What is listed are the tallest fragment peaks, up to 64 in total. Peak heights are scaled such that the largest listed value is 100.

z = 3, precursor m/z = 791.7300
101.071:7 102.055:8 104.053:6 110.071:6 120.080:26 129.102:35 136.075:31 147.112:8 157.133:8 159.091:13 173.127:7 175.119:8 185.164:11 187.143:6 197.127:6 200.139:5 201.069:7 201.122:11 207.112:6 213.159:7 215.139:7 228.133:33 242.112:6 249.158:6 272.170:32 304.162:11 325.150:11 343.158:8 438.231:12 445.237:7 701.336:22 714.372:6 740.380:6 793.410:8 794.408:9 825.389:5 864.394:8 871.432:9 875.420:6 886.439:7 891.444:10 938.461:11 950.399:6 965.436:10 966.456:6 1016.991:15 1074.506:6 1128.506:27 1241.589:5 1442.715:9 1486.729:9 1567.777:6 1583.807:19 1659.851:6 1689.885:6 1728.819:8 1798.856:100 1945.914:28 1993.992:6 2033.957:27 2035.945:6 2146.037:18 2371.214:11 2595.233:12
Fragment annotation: none made
Best hit: unidentified

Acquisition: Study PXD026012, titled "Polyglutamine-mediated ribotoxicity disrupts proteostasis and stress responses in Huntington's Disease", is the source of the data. Species in the dataset: Homo sapiens and Mus musculus. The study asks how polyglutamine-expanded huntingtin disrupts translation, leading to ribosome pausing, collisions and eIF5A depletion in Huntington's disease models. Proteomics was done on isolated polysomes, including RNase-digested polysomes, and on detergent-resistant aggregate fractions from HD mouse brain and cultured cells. Sample details: method: HCD, Orbitrap MS/MS peak list (MaxQuant). The proteins had been digested by trypsin. Fragments with a clear isotope pattern were recalculated as singly charged ions.